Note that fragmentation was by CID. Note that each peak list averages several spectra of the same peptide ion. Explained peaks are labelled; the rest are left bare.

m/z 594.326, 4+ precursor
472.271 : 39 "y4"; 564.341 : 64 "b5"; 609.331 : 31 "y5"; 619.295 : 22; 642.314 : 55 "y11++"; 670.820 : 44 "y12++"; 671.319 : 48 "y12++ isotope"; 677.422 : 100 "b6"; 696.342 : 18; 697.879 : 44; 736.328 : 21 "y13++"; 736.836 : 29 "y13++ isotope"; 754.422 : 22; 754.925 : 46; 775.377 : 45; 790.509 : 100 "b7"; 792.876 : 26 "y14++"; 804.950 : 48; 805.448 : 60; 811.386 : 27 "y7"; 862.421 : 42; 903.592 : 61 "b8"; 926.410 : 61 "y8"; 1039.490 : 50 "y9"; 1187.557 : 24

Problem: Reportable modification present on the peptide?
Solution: No, there is none to report.

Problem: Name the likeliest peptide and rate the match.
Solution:
* KPPQLLILMGPFIDSDHPDIK (99%)